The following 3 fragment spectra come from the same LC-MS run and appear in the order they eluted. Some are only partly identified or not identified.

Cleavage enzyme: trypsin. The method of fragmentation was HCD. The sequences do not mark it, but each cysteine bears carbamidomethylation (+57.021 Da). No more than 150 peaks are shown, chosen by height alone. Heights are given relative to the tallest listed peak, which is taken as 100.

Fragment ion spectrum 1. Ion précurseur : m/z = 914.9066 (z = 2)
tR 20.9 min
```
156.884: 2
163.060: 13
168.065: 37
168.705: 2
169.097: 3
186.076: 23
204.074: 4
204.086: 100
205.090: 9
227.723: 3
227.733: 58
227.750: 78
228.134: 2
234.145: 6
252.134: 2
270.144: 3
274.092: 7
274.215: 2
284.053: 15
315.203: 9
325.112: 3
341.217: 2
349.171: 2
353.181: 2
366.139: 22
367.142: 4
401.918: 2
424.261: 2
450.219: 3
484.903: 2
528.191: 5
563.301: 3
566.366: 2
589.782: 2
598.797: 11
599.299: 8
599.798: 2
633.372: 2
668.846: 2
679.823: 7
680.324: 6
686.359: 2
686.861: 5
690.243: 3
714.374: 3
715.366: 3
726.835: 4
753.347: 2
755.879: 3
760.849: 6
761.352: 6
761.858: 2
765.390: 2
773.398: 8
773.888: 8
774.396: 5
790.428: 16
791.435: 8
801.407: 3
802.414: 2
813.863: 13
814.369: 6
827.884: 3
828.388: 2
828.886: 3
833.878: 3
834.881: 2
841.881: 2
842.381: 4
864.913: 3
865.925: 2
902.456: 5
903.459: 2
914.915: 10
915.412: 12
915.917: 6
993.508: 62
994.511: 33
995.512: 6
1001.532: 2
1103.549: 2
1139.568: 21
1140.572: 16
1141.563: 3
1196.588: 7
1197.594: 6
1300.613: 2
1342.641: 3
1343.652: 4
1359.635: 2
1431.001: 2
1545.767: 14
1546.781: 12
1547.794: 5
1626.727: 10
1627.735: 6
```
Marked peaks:
y2: 234.145
y3: 349.171
y4: 450.219
y5: 563.301
b2: 228.134
b3: 341.217
HexNAc-2H2O: 168.065
HexNAc-H2O: 186.076
HexNAc: 204.086
HexHexNAc: 366.139
Hex2HexNAc: 528.191
Y2^2: 598.797
Y3^2: 679.823
Y4^2: 760.849
Y0: 790.428
Y5^2: 841.881
Y1: 993.508
Y1+Fuc: 1139.568
Y2: 1196.588
Y2+Fuc: 1342.641
HexNAc M+1: 205.090
HexHexNAc M+1: 367.142
Y2^2 M+1: 599.299
Y2^2 M+2: 599.798
Y3^2 M+1: 680.324
Y4^2 M+1: 761.352
Y4^2 M+2: 761.858
Y0 M+1: 791.435
Y5^2 M+1: 842.381
Y1 M+1: 994.511
Y1 M+2: 995.512
Y1+Fuc M+1: 1140.572
Y2 M+1: 1197.594
Y2+Fuc M+1: 1343.652
Candidate sequences: {"LN(HexNAc2Hex3Fuc1)LTDSK": "90%"}

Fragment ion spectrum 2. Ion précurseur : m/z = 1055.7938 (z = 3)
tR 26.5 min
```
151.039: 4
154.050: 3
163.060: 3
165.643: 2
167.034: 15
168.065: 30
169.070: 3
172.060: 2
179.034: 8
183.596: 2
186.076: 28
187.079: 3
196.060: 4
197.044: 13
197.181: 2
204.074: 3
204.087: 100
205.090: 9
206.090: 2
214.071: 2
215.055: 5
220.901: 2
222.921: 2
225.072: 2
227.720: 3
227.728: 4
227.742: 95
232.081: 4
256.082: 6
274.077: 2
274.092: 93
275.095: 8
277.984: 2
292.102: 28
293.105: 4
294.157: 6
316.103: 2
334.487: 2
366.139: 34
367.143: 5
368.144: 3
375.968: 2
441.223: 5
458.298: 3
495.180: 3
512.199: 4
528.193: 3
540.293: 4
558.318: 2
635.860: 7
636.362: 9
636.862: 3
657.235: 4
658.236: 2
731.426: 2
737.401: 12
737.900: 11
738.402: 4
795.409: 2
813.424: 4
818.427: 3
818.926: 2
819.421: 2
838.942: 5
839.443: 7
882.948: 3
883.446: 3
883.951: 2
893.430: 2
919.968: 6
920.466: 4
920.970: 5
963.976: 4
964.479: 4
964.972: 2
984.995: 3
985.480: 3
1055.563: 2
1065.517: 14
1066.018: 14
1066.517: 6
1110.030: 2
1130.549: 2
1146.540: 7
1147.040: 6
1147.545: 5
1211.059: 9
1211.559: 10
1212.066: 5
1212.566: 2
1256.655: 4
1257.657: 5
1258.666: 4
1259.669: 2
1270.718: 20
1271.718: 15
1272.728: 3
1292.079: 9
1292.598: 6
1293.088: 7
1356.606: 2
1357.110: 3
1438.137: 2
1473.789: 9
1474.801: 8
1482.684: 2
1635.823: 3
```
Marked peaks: no ion series assigned
Candidate sequences: no reliable match

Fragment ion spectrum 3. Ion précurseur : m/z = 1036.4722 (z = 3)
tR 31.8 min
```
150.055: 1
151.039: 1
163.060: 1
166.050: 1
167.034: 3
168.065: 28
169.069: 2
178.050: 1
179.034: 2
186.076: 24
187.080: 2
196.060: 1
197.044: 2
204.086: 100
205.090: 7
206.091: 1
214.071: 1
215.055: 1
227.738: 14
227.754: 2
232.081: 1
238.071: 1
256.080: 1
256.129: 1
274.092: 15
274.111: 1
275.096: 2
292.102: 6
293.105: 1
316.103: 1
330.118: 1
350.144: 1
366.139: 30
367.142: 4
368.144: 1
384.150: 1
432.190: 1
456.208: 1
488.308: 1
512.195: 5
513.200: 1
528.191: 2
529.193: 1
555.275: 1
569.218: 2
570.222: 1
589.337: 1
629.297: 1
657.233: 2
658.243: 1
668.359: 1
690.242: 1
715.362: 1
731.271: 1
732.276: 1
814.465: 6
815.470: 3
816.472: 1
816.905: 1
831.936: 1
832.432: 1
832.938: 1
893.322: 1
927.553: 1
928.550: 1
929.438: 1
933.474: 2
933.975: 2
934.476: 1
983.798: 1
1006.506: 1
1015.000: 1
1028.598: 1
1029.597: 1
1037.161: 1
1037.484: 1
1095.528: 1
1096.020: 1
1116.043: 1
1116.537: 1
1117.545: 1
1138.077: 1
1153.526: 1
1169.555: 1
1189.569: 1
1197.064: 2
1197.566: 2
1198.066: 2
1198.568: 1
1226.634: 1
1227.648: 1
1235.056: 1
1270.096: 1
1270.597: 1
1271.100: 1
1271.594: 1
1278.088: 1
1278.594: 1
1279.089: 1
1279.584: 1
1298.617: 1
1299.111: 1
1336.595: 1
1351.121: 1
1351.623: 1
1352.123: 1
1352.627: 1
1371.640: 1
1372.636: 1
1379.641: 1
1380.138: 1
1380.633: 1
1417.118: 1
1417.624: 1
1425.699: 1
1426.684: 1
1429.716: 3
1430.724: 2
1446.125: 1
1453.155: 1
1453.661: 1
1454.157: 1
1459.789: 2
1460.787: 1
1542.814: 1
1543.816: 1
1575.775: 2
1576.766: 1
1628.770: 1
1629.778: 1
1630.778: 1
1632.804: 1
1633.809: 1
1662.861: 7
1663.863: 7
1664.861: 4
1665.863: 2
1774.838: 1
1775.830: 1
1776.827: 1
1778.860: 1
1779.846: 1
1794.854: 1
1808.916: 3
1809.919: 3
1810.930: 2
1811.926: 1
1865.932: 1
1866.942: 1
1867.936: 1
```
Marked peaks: no ion series assigned
Candidate sequences: no peptide assigned